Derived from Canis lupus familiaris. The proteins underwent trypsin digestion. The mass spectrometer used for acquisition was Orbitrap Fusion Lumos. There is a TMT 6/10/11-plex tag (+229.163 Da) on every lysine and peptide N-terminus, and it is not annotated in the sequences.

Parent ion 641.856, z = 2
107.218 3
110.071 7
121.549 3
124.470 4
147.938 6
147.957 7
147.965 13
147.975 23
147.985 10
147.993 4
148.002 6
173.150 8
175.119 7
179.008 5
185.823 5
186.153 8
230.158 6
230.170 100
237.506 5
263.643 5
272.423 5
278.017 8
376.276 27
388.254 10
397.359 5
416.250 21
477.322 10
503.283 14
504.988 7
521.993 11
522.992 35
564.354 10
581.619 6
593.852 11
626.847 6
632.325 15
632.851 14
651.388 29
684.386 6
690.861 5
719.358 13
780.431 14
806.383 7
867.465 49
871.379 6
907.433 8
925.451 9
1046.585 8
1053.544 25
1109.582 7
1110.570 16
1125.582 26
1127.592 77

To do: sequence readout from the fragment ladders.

The uncharged mass of the precursor at m/z 641.856 (2+) is 1281.697 Da.

y ladder (C-terminus first), start = water + proton (19.018):
y1 376.276: +357.258 = K(+229.16)
y2 477.322: +101.046 = T
y3 564.354: +87.032 = S
y4 651.388: +87.034 = S
y5 780.431: +129.043 = E
y6 867.465: +87.034 = S
Step from the last y ion to MH+: 415.24 = W with the terminal +229.16

b series, reading in from the N-terminus, initial value a proton (1.007):
b1 416.250: +415.243 = W with the terminal +229.16
b2 503.283: +87.033 = S
b3 632.325: +129.042 = E
b4 719.358: +87.033 = S
b5 806.383: +87.025 = S
b6 907.433: +101.050 = T
Spacing between the final b ion and MH+ minus water: 357.26 = K(+229.16)

The peptide that matches is WSESSTK, with a calculated mass of 1281.697 Da.

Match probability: 99%
Annotated peaks:
- tag ion, 230.170
- y1, 376.276
- a1, 388.254
- b1, 416.250
- y2, 477.322
- b2, 503.283
- y3, 564.354
- b3, 632.325
- p-H2O^2+, 632.851
- y4, 651.388
- b4, 719.358
- y5, 780.431
- b5, 806.383
- y6, 867.465
- b6, 907.433